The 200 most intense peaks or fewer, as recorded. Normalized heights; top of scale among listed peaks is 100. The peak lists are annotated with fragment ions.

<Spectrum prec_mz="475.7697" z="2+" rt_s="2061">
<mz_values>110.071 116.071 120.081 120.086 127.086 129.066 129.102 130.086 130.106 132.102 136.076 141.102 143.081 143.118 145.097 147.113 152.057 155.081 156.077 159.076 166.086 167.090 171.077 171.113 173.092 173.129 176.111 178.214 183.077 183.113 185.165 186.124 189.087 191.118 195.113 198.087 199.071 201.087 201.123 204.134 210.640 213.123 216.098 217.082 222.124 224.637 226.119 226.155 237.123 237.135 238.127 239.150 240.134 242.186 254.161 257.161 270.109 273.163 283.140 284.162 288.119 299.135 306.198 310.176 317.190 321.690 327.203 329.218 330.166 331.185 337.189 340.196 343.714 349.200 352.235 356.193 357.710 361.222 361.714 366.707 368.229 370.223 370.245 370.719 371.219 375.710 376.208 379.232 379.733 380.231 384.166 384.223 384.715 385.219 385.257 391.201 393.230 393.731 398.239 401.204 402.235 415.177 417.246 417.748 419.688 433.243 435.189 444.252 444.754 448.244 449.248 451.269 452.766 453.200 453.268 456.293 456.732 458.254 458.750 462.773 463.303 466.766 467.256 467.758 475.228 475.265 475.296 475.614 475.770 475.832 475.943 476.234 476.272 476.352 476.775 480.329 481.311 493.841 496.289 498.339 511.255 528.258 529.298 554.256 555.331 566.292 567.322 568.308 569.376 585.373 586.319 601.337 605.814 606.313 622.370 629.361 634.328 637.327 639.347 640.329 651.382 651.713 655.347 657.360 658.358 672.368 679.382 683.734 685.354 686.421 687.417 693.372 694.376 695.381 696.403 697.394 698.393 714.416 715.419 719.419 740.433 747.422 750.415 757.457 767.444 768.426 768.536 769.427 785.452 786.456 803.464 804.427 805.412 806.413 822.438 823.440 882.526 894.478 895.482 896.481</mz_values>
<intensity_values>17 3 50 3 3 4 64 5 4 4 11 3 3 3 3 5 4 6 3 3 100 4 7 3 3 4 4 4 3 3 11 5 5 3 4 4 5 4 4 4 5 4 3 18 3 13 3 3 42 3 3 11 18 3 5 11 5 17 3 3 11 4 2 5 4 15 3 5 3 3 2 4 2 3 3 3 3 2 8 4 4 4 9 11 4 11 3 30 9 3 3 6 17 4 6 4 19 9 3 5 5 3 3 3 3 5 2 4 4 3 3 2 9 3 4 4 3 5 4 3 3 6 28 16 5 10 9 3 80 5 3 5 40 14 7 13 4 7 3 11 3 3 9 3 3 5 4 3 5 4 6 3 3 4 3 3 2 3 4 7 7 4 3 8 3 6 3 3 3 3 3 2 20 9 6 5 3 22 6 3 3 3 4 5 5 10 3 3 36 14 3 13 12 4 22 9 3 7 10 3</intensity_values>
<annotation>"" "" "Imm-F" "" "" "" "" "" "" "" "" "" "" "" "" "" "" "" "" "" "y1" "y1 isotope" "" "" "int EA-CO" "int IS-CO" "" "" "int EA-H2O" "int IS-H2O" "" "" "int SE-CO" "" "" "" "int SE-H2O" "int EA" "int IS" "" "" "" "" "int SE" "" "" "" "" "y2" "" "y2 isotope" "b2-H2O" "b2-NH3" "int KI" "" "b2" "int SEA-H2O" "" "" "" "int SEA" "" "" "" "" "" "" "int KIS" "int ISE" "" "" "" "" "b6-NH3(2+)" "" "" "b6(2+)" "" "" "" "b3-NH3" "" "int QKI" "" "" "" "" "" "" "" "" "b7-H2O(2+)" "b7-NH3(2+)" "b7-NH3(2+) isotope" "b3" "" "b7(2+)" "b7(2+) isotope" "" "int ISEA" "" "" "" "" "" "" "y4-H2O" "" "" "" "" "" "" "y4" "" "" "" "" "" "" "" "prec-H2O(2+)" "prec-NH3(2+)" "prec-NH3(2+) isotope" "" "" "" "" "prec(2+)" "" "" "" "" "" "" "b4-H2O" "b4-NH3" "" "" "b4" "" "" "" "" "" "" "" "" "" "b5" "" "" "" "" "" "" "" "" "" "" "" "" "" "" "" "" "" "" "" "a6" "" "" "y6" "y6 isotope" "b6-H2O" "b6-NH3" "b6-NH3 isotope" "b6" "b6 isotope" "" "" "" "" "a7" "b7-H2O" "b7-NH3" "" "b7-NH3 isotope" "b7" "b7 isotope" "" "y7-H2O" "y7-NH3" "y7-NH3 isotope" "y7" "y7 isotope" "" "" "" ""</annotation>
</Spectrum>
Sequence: KQKISEAF (secure)
Mods: none; Chemical formula: C43H71N11O13; Precursor error: +1.6 ppm; Explained intensity: 50%; Protein: E3 ubiquitin-protein ligase DTX3L (DTX3L, Q8TDB6); Residues: 354-361; Measured neutral mass: 949.525 Da; Order taken from the database: none

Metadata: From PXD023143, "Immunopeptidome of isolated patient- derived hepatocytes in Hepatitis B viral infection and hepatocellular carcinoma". The sample material stems from Homo sapiens. The sample: extract: HLA-I bound peptides (immunoprecipitation). Measurement was carried out with no protease digestion. The measurements used Orbitrap Fusion Lumos as the mass spectrometer and HCD for fragmentation.